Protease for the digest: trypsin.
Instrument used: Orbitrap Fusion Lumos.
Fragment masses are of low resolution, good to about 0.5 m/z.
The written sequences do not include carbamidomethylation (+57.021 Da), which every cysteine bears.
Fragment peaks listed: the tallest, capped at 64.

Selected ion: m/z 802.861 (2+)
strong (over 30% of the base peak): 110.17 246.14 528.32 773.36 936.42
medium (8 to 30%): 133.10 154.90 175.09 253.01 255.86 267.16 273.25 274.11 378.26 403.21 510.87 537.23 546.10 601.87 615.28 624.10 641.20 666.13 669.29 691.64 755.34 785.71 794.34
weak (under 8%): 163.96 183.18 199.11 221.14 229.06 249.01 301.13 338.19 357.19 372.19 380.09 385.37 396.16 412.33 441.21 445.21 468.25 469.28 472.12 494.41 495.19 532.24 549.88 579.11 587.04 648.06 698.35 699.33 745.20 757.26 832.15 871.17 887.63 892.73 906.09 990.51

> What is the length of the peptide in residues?
14 residues long.

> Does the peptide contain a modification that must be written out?
None.

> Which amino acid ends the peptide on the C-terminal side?
Arginine [R].

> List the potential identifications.
- CLEEHYGTSPGQAR (secure, 99%)

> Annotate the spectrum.
110.17 (imm. H), 133.10 (a1), 175.09 (y1), 229.06 (y2-NH3), 246.14 (y2 or a2), 274.11 (b2), 357.19 (y3-NH3), 378.26 (y8-H2O++), 403.21 (b3), 528.32 (y5), 532.24 (b4), 537.23 (y10++), 601.87 (y11++), 615.28 (y6), 641.20 (a5), 669.29 (b5), 698.35 (y7-H2O), 755.34 (y8-H2O), 773.36 (y8), 936.42 (y9), 990.51 (b8)

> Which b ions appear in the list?
b2, b3, b4, b5 and b8.

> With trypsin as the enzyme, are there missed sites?
No missed cleavages.

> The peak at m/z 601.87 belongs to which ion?
You are looking at y11++ at m/z 601.87, which corresponds to the last 11 residues (EHYGTSPGQAR), charge 2+.

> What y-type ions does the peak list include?
y1, y5, y6, y8, y9, y10 and y11.